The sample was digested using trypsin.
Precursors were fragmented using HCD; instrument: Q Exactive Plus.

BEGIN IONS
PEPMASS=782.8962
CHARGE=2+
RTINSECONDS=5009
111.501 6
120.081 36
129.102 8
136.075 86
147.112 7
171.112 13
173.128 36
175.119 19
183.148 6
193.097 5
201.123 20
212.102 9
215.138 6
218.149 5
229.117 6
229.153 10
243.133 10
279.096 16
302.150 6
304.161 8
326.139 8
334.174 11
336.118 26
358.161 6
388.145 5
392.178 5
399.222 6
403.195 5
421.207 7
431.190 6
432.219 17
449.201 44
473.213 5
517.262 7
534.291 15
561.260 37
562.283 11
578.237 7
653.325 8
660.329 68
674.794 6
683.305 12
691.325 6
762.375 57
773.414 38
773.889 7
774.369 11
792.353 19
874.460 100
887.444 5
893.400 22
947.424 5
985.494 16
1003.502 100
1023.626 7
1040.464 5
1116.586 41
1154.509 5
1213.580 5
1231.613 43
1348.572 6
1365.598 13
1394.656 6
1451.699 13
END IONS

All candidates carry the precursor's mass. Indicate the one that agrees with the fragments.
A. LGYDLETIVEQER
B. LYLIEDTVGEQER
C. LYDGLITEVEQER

(A)
Matched fragment ions of the b and y series: 16 for A, 5 for B and 11 for C.

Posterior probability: 99%
Peaks accounted for: imm. Y (136.075) | b2 (171.112) | y1 (175.119) | int. DL-CO (201.123) | int. TI (215.138) | int. DL (229.117) | int. LE (243.133) | int. YD (279.096) | y2 (304.161) | b3 (334.174) | int. GYD (336.118) | int. DLE (358.161) | int. YDL (392.178) | a4 (421.207) | b4-H2O (431.190) | y3 (432.219) | b4 (449.201) | a5 (534.291) | y4 (561.260) | b5 (562.283) | y5 (660.329) | b6 (691.325) | y6 (773.414) | parent-H2O++ (773.889) | y7 (874.460) | b8-H2O (887.444) | y8-H2O (985.494) | y8 (1003.502) | y9 (1116.586) | y10 (1231.613) | y12 (1451.699)